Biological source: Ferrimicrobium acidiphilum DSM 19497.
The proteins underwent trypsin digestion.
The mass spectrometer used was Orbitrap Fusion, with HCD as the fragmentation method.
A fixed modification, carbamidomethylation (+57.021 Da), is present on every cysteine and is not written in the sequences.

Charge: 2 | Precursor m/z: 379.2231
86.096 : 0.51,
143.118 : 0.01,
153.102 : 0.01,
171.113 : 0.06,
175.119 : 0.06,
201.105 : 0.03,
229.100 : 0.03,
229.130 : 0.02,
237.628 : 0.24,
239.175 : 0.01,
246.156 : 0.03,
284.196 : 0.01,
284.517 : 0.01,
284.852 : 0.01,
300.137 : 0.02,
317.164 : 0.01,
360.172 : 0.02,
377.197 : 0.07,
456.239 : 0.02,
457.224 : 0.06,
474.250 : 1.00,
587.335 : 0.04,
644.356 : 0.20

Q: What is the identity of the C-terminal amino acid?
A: Arginine [R].

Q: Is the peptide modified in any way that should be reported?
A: No modification to report.

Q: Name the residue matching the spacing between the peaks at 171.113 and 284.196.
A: The observed gap, 113.083, agrees with the residue mass of leucine or isoleucine (L/I), 113.084.

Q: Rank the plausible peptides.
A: LGIPMAR (confidence 0.99)

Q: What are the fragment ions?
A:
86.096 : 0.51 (imm. L/I),
143.118 : 0.01 (a2),
153.102 : 0.01 (b2-H2O),
171.113 : 0.06 (b2),
175.119 : 0.06 (y1),
201.105 : 0.03 (internal PM-CO),
229.100 : 0.03 (internal PM),
229.130 : 0.02 (y2-NH3),
237.628 : 0.24 (y4(2+)),
239.175 : 0.01 (unassigned),
246.156 : 0.03 (y2),
284.196 : 0.01 (b3),
284.517 : 0.01 (unassigned),
284.852 : 0.01 (unassigned),
300.137 : 0.02 (internal PMA),
317.164 : 0.01 (unassigned),
360.172 : 0.02 (y3-NH3),
377.197 : 0.07 (y3),
456.239 : 0.02 (y4-H2O),
457.224 : 0.06 (y4-NH3),
474.250 : 1.00 (y4),
587.335 : 0.04 (y5),
644.356 : 0.20 (y6)

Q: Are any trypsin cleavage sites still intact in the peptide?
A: There are none.

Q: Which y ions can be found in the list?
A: y1, y2, y3, y4, y5 and y6.